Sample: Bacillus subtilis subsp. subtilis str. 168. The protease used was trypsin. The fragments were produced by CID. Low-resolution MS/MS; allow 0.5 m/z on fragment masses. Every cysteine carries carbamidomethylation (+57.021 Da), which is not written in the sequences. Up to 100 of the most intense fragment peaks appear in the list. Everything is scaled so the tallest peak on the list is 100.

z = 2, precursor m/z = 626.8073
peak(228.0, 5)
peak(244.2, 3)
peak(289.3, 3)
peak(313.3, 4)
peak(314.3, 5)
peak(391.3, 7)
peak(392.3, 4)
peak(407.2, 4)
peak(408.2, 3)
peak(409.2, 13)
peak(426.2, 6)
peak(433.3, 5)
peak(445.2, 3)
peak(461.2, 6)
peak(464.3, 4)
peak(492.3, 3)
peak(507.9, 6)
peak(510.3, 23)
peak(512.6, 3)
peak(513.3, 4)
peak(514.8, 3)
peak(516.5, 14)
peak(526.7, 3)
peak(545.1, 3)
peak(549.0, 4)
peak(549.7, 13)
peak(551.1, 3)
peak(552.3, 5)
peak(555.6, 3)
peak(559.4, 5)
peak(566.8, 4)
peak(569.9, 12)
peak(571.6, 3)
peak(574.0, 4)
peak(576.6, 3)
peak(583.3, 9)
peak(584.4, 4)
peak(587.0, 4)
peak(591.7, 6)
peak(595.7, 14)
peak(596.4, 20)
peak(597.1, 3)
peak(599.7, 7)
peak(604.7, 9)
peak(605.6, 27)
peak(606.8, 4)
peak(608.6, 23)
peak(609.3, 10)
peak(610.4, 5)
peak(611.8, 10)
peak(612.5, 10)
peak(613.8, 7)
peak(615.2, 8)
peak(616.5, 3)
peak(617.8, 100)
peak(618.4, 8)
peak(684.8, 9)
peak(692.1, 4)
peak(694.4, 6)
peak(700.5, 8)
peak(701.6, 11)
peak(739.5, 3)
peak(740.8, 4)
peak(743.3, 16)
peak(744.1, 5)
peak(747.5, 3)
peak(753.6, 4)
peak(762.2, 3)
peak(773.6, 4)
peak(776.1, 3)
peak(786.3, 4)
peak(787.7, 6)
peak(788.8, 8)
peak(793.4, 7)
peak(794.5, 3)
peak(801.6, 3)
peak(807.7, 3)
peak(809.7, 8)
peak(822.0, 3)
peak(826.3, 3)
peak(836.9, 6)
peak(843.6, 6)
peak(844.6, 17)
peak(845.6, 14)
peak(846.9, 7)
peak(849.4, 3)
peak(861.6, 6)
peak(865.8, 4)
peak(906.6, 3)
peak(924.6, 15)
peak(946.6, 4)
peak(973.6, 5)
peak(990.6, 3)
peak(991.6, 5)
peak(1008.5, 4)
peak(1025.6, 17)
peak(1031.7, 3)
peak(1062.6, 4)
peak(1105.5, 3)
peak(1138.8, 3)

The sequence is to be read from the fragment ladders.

Precursor m/z = 626.8073, charge = 2+, neutral mass = 1251.600 Da.

y series, C-terminal residue first, counted from water plus a proton (19.018):
y? 409.2: +390.2 = an unassigned stretch
y? 510.3: +101.1 = T
y? 694.4: +184.1 = a gap (could be A + L/I, or P + S, in either order)
y? 809.7: +115.3 = D
y? 924.6: +114.9 = D
y? 1025.6: +101.0 = T
y? 1138.8: +113.2 = L/I
MH+ - last y ion: 113.8 = a mass that would fit N, or G + G

Reading the b ions from the N-terminus, with a proton (1.007) as the start:
b? 559.4: +558.4 = an unassigned stretch
b? 743.3: +183.9 = a gap (could be A + L/I, or P + S, in either order)
b? 844.6: +101.3 = T
b? 991.6: +147.0 = F
Going from the last b ion to the whole peptide (MH+ minus water): 243.0 = a gap (could be D + K/Q, or E + N, or G + W, or R + S, in either order)

Sequence with mass gaps: (113.8 Da)LTDD(183.9 Da)TF(243.0 Da). Any L could be I.

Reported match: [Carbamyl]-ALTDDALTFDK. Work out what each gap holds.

Gap 113.8 -> [Carbamyl]-A (114.043)
Gap 183.9 -> AL (184.121)
Gap 243.0 -> DK (243.122)
Total: 1251.598 Da calculated, 1251.600 Da from the precursor.

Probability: 85%
Annotation:
y3	409.2
b4-H2O	426.2
y4	510.3
b5	559.4
y10^2	569.9
p-H2O^2	617.8
y6	694.4
b7	743.3
y7	809.7
b8	844.6
y8-H2O	906.6
y8	924.6
b9-H2O	973.6
b9	991.6
y9-NH3	1008.5
y9	1025.6
y10	1138.8